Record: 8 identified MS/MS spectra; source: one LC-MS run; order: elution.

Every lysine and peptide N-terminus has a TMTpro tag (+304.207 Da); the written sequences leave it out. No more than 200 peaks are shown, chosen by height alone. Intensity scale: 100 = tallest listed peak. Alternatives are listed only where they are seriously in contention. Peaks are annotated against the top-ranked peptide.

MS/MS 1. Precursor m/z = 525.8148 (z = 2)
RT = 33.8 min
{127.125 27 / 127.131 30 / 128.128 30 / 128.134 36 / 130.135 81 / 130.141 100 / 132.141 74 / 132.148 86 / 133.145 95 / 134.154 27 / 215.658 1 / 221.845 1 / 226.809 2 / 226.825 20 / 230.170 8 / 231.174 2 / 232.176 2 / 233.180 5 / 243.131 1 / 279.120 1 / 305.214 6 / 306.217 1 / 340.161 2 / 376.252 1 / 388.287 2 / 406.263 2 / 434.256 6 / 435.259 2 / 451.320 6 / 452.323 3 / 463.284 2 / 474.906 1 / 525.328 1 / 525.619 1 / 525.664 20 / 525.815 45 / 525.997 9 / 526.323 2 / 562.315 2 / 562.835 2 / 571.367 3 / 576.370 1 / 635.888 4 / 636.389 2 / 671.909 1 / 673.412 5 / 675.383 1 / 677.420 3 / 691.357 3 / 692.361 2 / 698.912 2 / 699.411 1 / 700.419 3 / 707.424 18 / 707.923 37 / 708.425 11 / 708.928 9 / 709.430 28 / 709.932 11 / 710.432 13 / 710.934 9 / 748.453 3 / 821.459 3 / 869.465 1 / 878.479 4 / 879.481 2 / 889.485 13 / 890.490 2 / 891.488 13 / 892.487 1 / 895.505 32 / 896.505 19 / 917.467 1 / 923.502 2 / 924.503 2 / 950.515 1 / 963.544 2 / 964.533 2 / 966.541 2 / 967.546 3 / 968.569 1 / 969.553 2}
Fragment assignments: reporter ion (130.141); reporter ion (133.145); reporter ion (132.148); reporter ion (130.135); reporter ion (132.141); parent^2 (525.815); reporter ion (128.134); reporter ion (128.128); reporter ion (127.131); reporter ion (134.154); reporter ion (127.125); whole tag (305.214); b5 (748.453); b4 (677.420); b2 (463.284); b3 (576.370); b1 (376.252); y6 (675.383); whole tag iso1 (306.217)
Candidate: ASITAQR (90%)

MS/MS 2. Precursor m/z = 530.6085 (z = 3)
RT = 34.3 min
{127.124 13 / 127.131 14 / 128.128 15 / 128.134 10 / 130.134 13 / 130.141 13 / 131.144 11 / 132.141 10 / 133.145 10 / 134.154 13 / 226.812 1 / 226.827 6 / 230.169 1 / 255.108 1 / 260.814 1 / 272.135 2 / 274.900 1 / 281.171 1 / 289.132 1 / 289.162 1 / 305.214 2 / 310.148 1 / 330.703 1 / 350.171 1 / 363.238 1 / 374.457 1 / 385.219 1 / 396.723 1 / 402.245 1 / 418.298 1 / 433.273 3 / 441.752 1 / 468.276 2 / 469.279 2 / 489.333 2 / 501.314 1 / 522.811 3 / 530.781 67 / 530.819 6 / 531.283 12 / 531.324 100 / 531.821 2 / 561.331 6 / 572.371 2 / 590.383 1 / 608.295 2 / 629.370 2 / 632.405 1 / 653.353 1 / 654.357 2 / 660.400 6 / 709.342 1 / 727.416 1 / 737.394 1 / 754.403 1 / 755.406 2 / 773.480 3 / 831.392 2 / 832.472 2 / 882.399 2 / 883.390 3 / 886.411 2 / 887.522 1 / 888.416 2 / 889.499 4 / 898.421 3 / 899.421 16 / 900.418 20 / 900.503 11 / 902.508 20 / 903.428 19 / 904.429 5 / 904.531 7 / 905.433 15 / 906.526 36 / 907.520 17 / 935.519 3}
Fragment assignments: reporter ion (128.128); reporter ion (127.131); reporter ion (134.154); reporter ion (130.134); reporter ion (127.124); reporter ion (130.141); reporter ion (131.144); reporter ion (128.134); reporter ion (133.145); reporter ion (132.141); y6 (608.295); b2 (489.333); b3-18 (572.371); whole tag (305.214); b1 (418.298); y7 (709.342); b3 (590.383)
Candidate: IATM[Oxidation]GSTGTSSTR (90%)

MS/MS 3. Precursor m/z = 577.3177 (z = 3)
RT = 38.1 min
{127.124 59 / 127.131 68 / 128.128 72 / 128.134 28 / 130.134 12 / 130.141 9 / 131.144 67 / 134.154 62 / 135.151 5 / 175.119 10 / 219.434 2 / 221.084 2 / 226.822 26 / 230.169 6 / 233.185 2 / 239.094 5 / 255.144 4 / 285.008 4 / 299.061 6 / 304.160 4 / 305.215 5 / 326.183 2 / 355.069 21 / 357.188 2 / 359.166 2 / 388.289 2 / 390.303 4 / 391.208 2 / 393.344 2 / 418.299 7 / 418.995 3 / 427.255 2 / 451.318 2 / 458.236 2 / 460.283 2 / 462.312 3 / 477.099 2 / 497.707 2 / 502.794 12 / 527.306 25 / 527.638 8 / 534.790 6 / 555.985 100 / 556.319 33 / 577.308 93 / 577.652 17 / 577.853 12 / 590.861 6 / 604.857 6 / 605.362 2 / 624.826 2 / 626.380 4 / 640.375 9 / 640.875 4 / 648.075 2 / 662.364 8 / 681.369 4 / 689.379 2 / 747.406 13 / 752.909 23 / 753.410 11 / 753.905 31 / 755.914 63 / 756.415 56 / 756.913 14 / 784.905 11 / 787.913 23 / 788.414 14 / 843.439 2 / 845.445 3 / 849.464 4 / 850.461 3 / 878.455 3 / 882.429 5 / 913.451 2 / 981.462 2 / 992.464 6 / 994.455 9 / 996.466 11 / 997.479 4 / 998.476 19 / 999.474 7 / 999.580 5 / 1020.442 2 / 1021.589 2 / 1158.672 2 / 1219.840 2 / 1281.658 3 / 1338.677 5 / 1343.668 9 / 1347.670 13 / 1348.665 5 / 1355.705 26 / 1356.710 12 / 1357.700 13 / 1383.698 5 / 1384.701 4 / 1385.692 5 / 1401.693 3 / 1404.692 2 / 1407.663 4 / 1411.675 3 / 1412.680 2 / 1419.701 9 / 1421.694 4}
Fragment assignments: parent-64^3 (555.985); reporter ion (128.128); reporter ion (127.131); reporter ion (131.144); reporter ion (134.154); reporter ion (127.124); parent-64^3 iso1 (556.319); reporter ion (128.134); y6-64^2 (502.794); reporter ion (130.134); y1 (175.119); reporter ion (130.141); b6^2 (640.375); b3 (662.364); b1 (418.299); b5^2 (604.857); y6^2 (534.790); reporter ion (135.151); whole tag (305.215); a1 (390.303); y2 (304.160); b6^2 iso1 (640.875); b5^2 iso1 (605.362); y4-64 (458.236)
Candidate: IEDKNAM[Oxidation]ER (90%)

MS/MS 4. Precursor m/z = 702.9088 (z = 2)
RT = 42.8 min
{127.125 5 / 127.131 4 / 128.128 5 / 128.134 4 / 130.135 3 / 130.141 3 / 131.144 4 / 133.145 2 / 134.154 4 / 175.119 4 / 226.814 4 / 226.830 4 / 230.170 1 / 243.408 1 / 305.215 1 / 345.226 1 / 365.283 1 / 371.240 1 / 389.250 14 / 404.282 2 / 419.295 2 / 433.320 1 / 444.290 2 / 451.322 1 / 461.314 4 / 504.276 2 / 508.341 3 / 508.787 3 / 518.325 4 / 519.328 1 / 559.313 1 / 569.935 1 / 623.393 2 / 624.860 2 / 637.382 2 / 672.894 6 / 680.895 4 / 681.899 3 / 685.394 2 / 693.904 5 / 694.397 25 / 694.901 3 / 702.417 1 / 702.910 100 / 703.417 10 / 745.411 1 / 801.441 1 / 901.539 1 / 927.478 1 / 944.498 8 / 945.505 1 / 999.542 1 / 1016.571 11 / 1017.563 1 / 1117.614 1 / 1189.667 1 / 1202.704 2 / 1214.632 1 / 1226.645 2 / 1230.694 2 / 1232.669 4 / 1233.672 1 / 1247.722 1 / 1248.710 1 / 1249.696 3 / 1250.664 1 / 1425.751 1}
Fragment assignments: parent^2 (702.910); parent-17^2 (694.397); y3 (389.250); b6 (1016.571); parent^2 iso1 (703.417); y8 (944.498); parent-18^2 (693.904); reporter ion (128.128); reporter ion (127.125); reporter ion (134.154); reporter ion (127.131); reporter ion (128.134); b1 (461.314); y1 (175.119); reporter ion (131.144); parent-17^2 iso1 (694.901); reporter ion (130.135); b6^2 (508.787); reporter ion (130.141); y4 (504.276); a8 (1202.704); reporter ion (133.145); b8 (1230.694); y8 iso1 (945.505); b5 (901.539); b6-17 (999.542); b7^2 (559.313); b7 (1117.614); y3-18 (371.240); y8-17 (927.478); whole tag (305.215); a1 (433.320)
Candidate: RPLTEDTLR (95%)

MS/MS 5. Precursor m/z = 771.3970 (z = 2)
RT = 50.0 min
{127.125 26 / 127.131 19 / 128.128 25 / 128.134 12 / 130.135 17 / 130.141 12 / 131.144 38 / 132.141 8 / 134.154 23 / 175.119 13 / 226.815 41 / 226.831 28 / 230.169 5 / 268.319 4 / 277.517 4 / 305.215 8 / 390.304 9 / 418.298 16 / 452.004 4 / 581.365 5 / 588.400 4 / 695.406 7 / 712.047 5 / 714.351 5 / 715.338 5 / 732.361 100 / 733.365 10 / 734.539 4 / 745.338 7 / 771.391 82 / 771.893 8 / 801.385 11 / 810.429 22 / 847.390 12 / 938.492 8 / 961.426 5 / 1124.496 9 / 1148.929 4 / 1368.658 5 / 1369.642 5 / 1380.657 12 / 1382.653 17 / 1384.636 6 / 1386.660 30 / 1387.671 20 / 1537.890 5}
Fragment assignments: y7 (732.361); reporter ion (131.144); reporter ion (127.125); reporter ion (128.128); reporter ion (134.154); b4 (810.429); reporter ion (127.131); reporter ion (130.135); b1 (418.298); y1 (175.119); reporter ion (128.134); y8 (847.390); reporter ion (130.141); y7 iso1 (733.365); y10 (1124.496); a1 (390.304); reporter ion (132.141); b6 (938.492); whole tag (305.215); b3 (695.406); y7-18 (714.351); y9 (961.426); y7-17 (715.338); b2 (581.365)
Candidate: LYNDAGISNDR (99%)

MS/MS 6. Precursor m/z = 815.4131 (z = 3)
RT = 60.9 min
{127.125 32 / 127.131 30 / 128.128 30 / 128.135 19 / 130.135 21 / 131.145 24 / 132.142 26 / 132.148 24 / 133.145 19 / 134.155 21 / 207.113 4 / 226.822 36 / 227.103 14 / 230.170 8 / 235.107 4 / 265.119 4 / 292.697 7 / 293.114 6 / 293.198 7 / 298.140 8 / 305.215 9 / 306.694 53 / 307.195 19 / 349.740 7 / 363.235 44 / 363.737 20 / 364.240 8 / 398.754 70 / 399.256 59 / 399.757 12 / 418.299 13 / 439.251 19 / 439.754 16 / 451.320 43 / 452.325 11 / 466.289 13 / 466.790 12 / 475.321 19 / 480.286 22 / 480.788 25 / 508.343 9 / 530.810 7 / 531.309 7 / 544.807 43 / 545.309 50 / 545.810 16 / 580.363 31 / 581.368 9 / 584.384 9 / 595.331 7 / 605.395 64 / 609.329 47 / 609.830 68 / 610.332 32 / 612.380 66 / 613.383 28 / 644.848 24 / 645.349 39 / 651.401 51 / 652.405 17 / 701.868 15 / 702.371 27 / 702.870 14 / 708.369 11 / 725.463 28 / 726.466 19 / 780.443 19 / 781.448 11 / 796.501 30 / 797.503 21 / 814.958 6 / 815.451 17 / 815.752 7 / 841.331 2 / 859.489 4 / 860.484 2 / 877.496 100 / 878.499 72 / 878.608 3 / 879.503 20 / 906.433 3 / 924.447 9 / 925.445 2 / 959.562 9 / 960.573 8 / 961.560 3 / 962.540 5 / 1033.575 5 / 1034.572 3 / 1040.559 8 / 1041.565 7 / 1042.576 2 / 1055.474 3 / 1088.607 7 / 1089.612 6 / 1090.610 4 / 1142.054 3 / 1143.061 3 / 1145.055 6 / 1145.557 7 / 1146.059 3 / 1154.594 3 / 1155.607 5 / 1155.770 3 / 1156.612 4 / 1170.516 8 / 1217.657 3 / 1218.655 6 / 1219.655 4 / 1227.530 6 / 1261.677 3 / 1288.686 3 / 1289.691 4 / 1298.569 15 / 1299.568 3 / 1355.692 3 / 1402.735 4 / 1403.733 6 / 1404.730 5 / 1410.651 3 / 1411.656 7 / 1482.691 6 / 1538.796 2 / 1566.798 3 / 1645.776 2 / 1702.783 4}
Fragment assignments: y3 (605.395); y1 (451.320); reporter ion (127.125); reporter ion (128.128); reporter ion (127.131); reporter ion (132.142); reporter ion (132.148); reporter ion (131.145); reporter ion (134.155); reporter ion (130.135); reporter ion (133.145); reporter ion (128.135); b10 (1298.569); y1 iso1 (452.325); b4 (708.369); y2 (508.343); whole tag (305.215); b6 (924.447); b8 (1170.516); b11 (1411.656); b12 (1482.691); b9 (1227.530); y6 (962.540); y7 (1033.575); b14 (1702.783); b6-18 (906.433); b10 iso1 (1299.568); y7 iso1 (1034.572); b7 (1055.474); b13 (1645.776); b6 iso1 (925.445)
Candidate: GNMTSEMDGAIAYGHPGK (90%)
Likely co-fragmented peptide: IGHIAYEEANYPEAEK, 3+, precursor 814.77. Ions: b2 (475.321); y2 (580.363); b3 (612.380); y3 (651.401); b4 (725.463); y4 (780.443); b5 (796.501); y5 (877.496); b6 (959.562); y6 (1040.559); b7 (1088.607); b8 (1217.657); b9 (1288.686); b10 (1402.735)

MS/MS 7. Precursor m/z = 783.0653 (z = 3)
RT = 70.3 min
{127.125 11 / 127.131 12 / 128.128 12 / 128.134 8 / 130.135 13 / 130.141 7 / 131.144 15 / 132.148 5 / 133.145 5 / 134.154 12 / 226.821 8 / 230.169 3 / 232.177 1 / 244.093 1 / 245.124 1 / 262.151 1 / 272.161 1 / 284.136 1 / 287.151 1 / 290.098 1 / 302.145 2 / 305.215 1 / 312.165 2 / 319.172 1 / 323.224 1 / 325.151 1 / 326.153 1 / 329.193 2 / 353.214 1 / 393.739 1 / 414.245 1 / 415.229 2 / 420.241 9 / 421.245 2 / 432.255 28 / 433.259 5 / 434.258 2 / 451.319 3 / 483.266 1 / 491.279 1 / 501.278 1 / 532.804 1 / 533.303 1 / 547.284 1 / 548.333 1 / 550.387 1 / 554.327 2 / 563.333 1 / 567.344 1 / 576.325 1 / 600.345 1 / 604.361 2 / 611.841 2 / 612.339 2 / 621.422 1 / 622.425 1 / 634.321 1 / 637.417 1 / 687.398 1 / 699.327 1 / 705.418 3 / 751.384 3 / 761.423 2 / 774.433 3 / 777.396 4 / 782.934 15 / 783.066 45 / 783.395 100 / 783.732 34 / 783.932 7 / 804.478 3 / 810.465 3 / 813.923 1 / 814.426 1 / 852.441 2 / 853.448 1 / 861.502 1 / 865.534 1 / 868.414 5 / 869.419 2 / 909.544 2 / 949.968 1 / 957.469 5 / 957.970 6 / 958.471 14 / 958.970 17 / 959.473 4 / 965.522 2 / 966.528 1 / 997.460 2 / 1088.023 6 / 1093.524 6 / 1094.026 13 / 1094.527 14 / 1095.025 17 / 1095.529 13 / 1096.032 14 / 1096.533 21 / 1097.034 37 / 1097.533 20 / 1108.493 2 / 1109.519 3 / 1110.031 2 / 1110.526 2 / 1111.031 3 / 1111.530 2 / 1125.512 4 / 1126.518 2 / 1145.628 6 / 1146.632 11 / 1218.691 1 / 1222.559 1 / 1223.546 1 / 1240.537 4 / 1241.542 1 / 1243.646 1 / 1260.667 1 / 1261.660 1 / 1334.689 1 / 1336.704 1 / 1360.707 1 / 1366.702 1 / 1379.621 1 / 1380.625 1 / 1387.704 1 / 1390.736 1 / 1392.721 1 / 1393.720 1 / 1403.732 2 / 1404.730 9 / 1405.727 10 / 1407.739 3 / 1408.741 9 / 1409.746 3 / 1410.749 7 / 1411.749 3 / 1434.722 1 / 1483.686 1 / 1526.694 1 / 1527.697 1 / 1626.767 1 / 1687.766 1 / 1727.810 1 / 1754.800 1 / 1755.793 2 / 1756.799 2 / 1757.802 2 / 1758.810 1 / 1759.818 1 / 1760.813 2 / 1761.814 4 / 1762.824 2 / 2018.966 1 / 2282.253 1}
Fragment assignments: parent^3 iso1 (783.395); parent^3 (783.066); parent^3 iso2 (783.732); y4 (432.255); b14^2 iso1 (958.970); reporter ion (131.144); b14^2 (958.471); reporter ion (130.135); reporter ion (127.131); reporter ion (134.154); reporter ion (128.128); reporter ion (127.125); reporter ion (128.134); reporter ion (130.141); y17^2 iso1 (957.970); reporter ion (133.145); y4 iso1 (433.259); reporter ion (132.148); y8 (868.414); y17^2 (957.469); y10 (1125.512); parent-17^3 (777.396); y11 (1240.537); b14^2 iso2 (959.473); b5 (804.478); b4 (705.418); y10 iso1 (1126.518); b7^2 (554.327); b8^2 iso1 (612.339); b8^2 (611.841); y8 iso1 (869.419); y9 (997.460); y3-17 (302.145); y4-17 (415.229); b3 (604.361); y10-17 (1108.493); y3 (319.172); y6 (634.321); b4-18 (687.398); b11^2 (813.923); b2 (491.279); whole tag (305.215); b14-17^2 (949.968); b11^2 iso1 (814.426); y2-17 (245.124); y13-17 (1526.694); y11 iso1 (1241.542); y12-17 (1379.621); y13-17 iso1 (1527.697); y12-17 iso1 (1380.625); y4-18 (414.245); y5 (547.284); y2 (262.151); int. SSD (290.098); int. GLT (272.161)
Candidate: EGLTVFRDQEFSSDLGSR (99%)

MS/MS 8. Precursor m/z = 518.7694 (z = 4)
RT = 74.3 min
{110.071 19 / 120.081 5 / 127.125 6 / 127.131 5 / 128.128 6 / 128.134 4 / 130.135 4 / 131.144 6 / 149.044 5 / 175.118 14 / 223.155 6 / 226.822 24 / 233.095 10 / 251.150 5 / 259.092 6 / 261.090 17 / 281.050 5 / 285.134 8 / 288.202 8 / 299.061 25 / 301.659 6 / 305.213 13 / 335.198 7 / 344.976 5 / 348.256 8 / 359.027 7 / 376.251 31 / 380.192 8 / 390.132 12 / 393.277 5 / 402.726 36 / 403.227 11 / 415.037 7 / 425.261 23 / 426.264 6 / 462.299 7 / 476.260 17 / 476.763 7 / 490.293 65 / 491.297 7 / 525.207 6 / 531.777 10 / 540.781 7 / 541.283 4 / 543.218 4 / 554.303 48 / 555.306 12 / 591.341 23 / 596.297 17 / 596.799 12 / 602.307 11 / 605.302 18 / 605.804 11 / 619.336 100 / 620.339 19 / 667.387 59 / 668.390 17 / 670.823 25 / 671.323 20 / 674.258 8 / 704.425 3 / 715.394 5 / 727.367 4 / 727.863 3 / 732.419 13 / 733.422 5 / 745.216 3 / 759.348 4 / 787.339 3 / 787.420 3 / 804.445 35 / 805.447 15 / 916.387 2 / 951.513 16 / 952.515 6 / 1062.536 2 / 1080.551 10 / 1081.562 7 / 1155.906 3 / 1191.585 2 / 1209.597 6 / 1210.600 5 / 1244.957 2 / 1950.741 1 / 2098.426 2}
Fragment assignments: b3 (619.336); b2 (490.293); y5 (667.387); y4 (554.303); y6^2 (402.726); y6 (804.445); b1 (376.251); y10^2 (670.823); y3 (425.261); a3 (591.341); y10^2 iso1 (671.323); imm H (110.071); b3 iso1 (620.339); y9^2 (605.302); y5 iso1 (668.390); y9-18^2 (596.297); y7^2 (476.260); int. ME (261.090); y7 (951.513); y6 iso1 (805.447); y1 (175.118); whole tag (305.213); b4 (732.419); y9-18^2 iso1 (596.799); int. MEE (390.132); y4 iso1 (555.306); y9^2 iso1 (605.804); y6^2 iso1 (403.227); b3-17 (602.307); y8-18^2 (531.777); int. ME-28 (233.095); y8 (1080.551); int. FH (285.134); y2 (288.202); int. HIE (380.192); a1 (348.256); y8^2 (540.781); y7^2 iso1 (476.763); b2 iso1 (491.297); a2 (462.299); y8 iso1 (1081.562); y7 iso1 (952.515); y3 iso1 (426.264); int. EE (259.092); reporter ion (127.125); reporter ion (131.144); y9 (1209.597); reporter ion (128.128); int. HI-28 (223.155); int. HI (251.150); imm F (120.081); reporter ion (127.131); b4-17 (715.394); b4 iso1 (733.422); y9 iso1 (1210.600); y8^2 iso1 (541.283); int. EEFH (543.218); reporter ion (128.134); reporter ion (130.135); y11^2 (727.367); y6-17 (787.420); a4 (704.425); y11^2 iso1 (727.863); y9-18 (1191.585); y8-18 (1062.536)
Candidate: ANELMEEFHIEHLR (99%)

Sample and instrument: Digested with trypsin. Source instrument: Orbitrap Fusion Lumos.